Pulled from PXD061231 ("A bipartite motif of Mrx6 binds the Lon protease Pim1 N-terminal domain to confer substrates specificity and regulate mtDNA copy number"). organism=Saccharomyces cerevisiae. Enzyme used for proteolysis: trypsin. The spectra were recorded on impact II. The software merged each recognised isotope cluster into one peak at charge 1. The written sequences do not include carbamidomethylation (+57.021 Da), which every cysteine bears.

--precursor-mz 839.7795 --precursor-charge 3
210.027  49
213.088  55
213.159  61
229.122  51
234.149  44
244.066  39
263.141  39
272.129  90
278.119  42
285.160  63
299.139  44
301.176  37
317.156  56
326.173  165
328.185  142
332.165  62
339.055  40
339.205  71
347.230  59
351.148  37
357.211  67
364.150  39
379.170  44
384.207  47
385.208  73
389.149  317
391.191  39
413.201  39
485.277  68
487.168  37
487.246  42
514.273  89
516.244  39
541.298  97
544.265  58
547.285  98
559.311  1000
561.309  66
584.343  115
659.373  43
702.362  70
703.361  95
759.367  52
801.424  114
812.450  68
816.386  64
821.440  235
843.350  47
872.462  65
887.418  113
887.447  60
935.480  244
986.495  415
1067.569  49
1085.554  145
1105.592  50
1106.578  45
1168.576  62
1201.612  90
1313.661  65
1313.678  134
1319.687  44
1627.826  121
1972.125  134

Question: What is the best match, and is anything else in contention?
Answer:
1. SDWIKEGAVVIDVGINYVPDISK	0.99

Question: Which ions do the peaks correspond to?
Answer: y2 +SK (234.149), y3 +I (347.230), y5 +PD (559.311), y7 +YV (821.440), y8 +N (935.480), y10 +GI (1105.592), y12 +DV (1319.687), b3 +SDW (389.149), b6 +IKE (759.367), b7 +G (816.386), b8 +A (887.418), b9 +V (986.495), b10 +V (1085.554), b12 +ID (1313.678), y5-H2O (541.298), b10-H2O (1067.569), internal-PD (213.088), internal-VI (213.159), internal-YV (263.141), internal-PDI (326.173), internal-VID (328.185), internal-IDVG (385.208), internal-PDIS (413.201)

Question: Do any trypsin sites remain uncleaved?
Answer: Missed after K5; count 1.

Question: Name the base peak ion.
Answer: At m/z 559.311: y5, corresponding to the last 5 residues (PDISK), charge 1+.